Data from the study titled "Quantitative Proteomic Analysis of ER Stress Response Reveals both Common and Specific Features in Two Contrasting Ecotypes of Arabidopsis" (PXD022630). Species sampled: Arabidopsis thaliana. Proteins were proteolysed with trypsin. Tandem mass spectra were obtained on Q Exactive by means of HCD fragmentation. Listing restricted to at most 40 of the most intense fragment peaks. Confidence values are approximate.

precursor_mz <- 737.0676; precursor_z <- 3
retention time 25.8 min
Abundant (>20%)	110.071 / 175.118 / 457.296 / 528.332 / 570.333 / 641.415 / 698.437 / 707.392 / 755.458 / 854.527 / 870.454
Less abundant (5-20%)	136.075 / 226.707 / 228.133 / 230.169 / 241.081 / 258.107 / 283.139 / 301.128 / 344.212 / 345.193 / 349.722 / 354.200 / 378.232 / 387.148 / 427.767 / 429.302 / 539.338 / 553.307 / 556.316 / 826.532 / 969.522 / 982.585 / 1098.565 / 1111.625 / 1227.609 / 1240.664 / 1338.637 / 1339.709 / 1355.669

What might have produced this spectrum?
1. [+229.1629]-NIAIGGVQEEVYHPNALR 0.99

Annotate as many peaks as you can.
110.071 (imm H); 136.075 (imm Y); 175.118 (y1); 228.133 (int VQ); 230.169 (whole tag); 258.107 (int QE); 283.139 (int PNA); 301.128 (int YH); 344.212 (b1); 354.200 (y6^2); 387.148 (int QEE); 429.302 (a2); 457.296 (b2); 528.332 (b3); 553.307 (y5-NH3); 570.333 (y5); 641.415 (b4); 698.437 (b5); 707.392 (y6); 755.458 (b6); 826.532 (a7); 854.527 (b7); 870.454 (y7); 969.522 (y8); 982.585 (b8); 1098.565 (y9); 1111.625 (b9); 1227.609 (y10); 1240.664 (b10); 1338.637 (y11-NH3); 1355.669 (y11)

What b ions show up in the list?
b1, b2, b3, b4, b5, b6, b7, b8, b9 and b10.